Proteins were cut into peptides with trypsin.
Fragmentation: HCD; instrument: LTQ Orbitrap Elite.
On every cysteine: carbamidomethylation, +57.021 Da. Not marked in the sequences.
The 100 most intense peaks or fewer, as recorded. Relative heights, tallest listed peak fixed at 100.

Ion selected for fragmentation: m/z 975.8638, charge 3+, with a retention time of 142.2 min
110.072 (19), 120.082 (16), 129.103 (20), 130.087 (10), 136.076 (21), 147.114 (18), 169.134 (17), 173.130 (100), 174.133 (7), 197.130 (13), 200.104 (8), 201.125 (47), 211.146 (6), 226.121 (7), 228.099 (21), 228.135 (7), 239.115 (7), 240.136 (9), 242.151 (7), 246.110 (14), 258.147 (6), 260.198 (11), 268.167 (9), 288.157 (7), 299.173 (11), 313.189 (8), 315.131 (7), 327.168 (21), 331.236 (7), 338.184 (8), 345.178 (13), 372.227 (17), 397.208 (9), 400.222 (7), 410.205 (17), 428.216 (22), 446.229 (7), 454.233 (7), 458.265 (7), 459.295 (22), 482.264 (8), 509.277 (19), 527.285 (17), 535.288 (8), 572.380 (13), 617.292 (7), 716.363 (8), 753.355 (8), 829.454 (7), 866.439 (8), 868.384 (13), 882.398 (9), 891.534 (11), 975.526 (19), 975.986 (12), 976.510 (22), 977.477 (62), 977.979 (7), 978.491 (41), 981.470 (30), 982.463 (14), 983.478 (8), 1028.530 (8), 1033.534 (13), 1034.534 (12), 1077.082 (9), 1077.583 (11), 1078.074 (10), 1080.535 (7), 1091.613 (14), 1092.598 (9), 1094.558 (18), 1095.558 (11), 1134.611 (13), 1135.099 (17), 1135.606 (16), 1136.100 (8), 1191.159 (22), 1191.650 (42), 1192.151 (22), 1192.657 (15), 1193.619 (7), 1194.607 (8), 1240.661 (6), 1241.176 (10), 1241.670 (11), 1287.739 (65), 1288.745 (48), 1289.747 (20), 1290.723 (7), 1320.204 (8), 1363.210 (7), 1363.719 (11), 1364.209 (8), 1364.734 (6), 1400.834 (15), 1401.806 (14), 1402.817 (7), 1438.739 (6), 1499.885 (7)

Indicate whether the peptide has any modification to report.
The answer is no.

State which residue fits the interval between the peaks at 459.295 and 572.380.
Subtraction gives 113.085, which matches the residue mass of leucine or isoleucine (L/I) (113.084).

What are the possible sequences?
SLSGTVIDSGDGVTHVIPVAEGYVIGAAIK (firm, 99%)

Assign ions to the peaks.
y1 147.114
y2 260.198
y3 331.236
y5 459.295
y6 572.380
y9 891.534
y11 1091.613
y13 1287.739
y14 1400.834
y15 1499.885
y22++ 1077.082
y23++ 1134.611
y24++ 1191.159
b2 201.125
b3 288.157
b4 345.178
b5 446.229
y1-H2O 129.103
y1-NH3 130.087
b4-H2O 327.168
b5-H2O 428.216
b6-H2O 527.285
a2 173.130
internal PV-CO 169.134
internal PV 197.130
internal GAA 200.104
internal IP 211.146
internal SGT-H2O 228.099
internal TH 239.115
internal LSG-H2O 240.136
internal IGA 242.151
internal SGT 246.110
internal LSG 258.147
internal PVA 268.167
internal IGAA 313.189
internal VTH 338.184
internal PVAE 397.208
internal PVAEG 454.233
internal PVAEGY 617.292
imm H 110.072
imm Y 136.076
a2 M+1 174.133
y22++ M+1 1077.583
y24++ M+1 1191.650
y24++ M+2 1192.151
y24++ M+3 1192.657
y13 M+1 1288.745
y13 M+2 1289.747

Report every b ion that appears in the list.
b2, b3, b4 and b5.

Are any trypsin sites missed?
Count: 0.

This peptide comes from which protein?
Actin-related protein 3 (ARP3, Q59Z11), residues 169 to 198.